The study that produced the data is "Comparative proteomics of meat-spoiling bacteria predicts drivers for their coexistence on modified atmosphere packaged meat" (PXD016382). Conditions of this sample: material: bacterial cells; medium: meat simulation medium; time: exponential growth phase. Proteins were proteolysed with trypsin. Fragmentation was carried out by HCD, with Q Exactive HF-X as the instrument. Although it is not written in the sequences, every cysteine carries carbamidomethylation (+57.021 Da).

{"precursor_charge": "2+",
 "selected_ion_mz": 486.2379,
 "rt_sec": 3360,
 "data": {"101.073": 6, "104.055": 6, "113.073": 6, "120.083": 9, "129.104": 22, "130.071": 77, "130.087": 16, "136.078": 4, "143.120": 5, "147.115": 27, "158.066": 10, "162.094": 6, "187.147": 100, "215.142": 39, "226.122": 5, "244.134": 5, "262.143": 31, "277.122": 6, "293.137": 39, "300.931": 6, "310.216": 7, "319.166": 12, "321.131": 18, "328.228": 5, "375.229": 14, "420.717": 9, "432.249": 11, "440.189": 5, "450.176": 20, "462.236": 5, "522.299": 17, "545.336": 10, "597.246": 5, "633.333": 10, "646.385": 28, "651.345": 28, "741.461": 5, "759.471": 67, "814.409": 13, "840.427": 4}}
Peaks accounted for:
  104.055 M immonium
  120.083 F immonium
  129.104 y1-H2O
  130.087 y1-NH3
  147.115 y1
  244.134 y2-H2O
  262.143 y2
  293.137 a2
  321.131 b2
  375.229 y3
  450.176 b3
  522.299 y4
  597.246 b4
  633.333 y5-H2O
  651.345 y5
First choice: (ac)-MFEFIDK
Match probability: 60%
Could also be: (ac)-MEFFIDK, probability 15%